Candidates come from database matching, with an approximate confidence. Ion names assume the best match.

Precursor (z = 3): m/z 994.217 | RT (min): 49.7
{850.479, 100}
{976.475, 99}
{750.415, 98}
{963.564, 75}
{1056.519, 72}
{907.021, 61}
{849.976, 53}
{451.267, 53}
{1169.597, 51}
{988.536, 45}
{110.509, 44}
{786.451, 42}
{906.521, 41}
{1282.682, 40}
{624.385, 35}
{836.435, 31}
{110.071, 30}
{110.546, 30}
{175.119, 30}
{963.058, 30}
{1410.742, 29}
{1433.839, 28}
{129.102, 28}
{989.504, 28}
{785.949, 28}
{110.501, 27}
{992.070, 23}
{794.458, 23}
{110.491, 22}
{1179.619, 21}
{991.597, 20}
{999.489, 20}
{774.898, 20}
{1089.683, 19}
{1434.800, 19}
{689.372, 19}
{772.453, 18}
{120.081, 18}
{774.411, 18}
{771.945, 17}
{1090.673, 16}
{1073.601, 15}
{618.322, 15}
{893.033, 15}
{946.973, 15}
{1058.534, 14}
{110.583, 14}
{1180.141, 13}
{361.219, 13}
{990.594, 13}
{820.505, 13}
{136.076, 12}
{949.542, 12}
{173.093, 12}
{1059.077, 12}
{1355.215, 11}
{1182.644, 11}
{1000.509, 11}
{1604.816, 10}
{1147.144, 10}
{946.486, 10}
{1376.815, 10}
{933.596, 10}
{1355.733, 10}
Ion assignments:
175.119: y1+ +R
361.219: y3+ +VS
618.322: y6+ +GAE
836.435: y8+ +FA
999.489: y9+ +Y
1056.519: y10+ +G
1169.597: y11+ +L
1282.682: y12+ +L
1410.742: y13+ +Q
774.411: y14++ +H
1604.816: y15+ +G
946.486: y17++ +C[Propionamide]L
624.385: b6+
820.505: b8+ +PV
933.596: b9+ +L
990.594: b10+ +G
1089.683: b11+ +V
1376.815: b13+ +C[Propionamide]L
1433.839: b14+ +G
785.949: b15++ +H
849.976: b16++ +Q
906.521: b17++ +L
963.058: b18++ +L
988.536: prec-NH3+++
110.071: imm. H
120.081: imm. F
136.076: imm. Y
786.451: b15++ iso1
850.479: b16++ iso1
907.021: b17++ iso1
Assignment: RLPASVPVLGVC[Propionamide]LGHQLLGYFAGAEVSR
Reliability: 75%
Other candidates: none close

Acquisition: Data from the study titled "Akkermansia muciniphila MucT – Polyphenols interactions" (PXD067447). The sample comes from Akkermansia muciniphila ATCC BAA-835. Enzyme: trypsin. Precursors were fragmented using HCD; instrument: Orbitrap Exploris 480.